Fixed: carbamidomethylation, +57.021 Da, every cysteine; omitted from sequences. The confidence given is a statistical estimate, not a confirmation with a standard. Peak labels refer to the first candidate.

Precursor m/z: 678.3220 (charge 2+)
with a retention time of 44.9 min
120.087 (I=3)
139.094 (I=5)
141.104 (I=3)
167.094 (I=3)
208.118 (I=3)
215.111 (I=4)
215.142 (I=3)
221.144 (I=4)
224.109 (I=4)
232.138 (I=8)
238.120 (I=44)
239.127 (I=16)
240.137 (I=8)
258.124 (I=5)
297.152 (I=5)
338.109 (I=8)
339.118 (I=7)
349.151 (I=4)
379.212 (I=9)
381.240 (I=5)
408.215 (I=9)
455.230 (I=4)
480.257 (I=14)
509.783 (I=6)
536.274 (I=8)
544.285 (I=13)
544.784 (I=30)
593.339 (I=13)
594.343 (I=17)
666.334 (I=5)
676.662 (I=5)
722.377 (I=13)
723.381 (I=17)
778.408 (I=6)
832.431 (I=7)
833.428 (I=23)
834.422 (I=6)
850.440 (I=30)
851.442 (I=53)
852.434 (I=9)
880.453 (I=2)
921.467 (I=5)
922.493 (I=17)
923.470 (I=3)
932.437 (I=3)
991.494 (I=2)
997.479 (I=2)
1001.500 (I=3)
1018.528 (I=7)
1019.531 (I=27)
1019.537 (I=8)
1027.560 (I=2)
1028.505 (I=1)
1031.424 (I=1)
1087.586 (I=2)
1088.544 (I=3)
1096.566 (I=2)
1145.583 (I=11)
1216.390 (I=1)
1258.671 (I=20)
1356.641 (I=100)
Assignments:
y2 +GR	232.138
y3 +F	379.212
y4 +T	480.257
y5 +L	593.339
y6 +E	722.377
y7 +Q	850.440
y8 +A	921.467
y9 +P	1018.528
b3 +LGS[Phospho]	338.109
y2-NH3	215.111
y7-H2O	832.431
y7-NH3	833.428
y9-NH3	1001.500
y10-H3PO4^2	544.285
b3-H3PO4	240.137
b6-H3PO4	536.274
b8-H3PO4	778.408
int PAQ	297.152
y9 isotope	1019.537
Candidate: LGS[Phospho]PAQELTFGR
Estimated confidence: firm, 99%
Runners-up: -
Mods: phosphorylation on S3 | Molecular formula: C56H91N16O21P | Explained intensity: 29% | Cleavages seen: 8 of 11 | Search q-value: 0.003 | Measured neutral mass: 1354.629 Da | Order not fixed by the main ion series: L1-S3, G11-R12

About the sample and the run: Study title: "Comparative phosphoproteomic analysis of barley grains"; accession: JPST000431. Cleaved with trypsin. MS/MS acquired on TripleTOF 5600.